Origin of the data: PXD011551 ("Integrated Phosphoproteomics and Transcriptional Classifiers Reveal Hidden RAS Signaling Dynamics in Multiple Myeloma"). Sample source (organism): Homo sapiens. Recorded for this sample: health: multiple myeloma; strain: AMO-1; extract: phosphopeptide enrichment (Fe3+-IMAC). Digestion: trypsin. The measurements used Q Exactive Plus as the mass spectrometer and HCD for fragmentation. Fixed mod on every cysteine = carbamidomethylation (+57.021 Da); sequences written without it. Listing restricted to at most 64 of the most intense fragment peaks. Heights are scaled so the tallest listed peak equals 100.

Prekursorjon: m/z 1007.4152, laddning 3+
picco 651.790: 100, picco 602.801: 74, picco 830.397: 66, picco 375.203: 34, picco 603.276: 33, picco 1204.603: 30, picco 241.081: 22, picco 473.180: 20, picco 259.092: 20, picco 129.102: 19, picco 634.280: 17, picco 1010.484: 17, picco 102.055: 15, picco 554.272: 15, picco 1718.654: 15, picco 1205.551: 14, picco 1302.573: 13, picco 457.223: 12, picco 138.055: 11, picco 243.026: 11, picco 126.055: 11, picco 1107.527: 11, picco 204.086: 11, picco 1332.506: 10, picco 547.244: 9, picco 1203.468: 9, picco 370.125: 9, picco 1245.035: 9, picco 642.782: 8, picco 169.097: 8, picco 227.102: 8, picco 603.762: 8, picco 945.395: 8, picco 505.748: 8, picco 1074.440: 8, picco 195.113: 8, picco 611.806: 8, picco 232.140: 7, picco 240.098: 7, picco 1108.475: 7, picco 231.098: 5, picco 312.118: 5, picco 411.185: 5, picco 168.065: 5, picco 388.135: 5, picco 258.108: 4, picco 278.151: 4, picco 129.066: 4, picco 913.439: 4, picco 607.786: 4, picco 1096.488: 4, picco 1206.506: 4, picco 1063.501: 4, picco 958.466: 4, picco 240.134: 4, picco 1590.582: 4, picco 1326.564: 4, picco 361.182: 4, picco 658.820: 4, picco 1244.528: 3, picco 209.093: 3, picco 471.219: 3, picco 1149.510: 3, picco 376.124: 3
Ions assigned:
- 102.06: imm(E)
- 195.11: int(PP)
- 231.10: int(EE-CO)
- 232.14: y_2
- 240.10: int(EQ-H2O)
- 241.08: int(EE-H2O)
- 258.11: int(EQ)
- 259.09: int(EE)
- 361.18: y_3
- 370.13: int(EEE-H2O)
- 376.12: int(PPT(+79.97))
- 388.14: int(EEE)
- 457.22: y_9-H3PO4 2+
- 473.18: int(PPPT(+79.97))
- 505.75: y_10-H3PO4 2+
- 547.24: y_5
- 554.27: y_11-H3PO4 2+
- 602.80: y_12-H3PO4 2+
- 634.28: y_6
- 642.78: y_12-H2O 2+
- 651.79: y_12 2+
- 830.40: y_8
- 913.44: y_9-H3PO4
- 945.40: b_7
- 1010.48: y_10-H3PO4
- 1074.44: b_8
- 1107.53: y_11-H3PO4
- 1108.48: y_10
- 1203.47: b_9
- 1204.60: y_12-H3PO4
- 1302.57: y_12
- 1332.51: b_10
- 1590.58: b_12
- 1718.65: b_13
Sequence: KWENEEEEEEEEQPPPT(+79.97)PVSGEEGR
P(correct): 0.99
Modifications: phosphorylation on T17 | Chemical formula: C123H183N32O55P | Calculated mass: 3019.2244 Da | Cleavages seen: 12 of 24 | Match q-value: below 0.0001 | Source protein: Voltage-gated hydrogen channel 1 (HVCN1, Q96D96) | Precursor neutral mass: 3019.224 Da | Order not fixed by the main ion series: K1-E7, P16-T17, P18-V19, G21-E22, G24-R25